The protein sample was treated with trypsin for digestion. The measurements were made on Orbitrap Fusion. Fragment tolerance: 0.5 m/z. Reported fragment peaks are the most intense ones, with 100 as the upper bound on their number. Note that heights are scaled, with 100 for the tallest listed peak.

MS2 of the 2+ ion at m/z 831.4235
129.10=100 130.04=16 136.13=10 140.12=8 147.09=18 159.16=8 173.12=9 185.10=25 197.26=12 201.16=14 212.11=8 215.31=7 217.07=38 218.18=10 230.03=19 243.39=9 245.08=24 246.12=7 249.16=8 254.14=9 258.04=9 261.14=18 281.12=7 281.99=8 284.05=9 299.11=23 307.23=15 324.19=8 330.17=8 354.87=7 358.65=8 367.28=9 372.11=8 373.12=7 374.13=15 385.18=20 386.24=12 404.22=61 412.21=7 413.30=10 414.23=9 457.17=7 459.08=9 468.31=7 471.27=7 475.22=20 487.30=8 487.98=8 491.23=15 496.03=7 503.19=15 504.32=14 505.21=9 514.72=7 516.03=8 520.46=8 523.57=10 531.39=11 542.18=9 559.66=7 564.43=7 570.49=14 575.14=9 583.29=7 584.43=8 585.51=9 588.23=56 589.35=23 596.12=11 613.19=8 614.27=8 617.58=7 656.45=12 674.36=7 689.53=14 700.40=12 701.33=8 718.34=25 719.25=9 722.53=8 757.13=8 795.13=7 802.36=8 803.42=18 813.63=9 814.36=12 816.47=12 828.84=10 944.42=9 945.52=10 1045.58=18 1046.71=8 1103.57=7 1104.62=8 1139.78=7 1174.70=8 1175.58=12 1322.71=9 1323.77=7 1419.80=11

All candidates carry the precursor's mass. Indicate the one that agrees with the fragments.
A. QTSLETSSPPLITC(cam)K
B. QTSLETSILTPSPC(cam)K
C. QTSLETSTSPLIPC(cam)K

Selected: B, QTSLETSILTPSPC(cam)K. Matched b and y ion counts: 6 for A, 10 for B and 7 for C.

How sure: 99%
Identified fragments: 147.09 [y(1)] | 307.23 [y(2)] | 404.22 [y(3)] | 491.23 [y(4)] | 588.23 [y(5)] | 689.53 [y(6)] | 802.36 [y(7)] | 1103.57 [y(10)] | 230.03 [b(2)] | 129.10 [y(1)-H2O] | 212.11 [b(2)-H2O] | 299.11 [b(3)-H2O] | 412.21 [b(4)-H2O] | 413.30 [b(4)-NH3] | 542.18 [b(5)-NH3] | 531.39 [a(5)] | 589.35 [y(5)+i]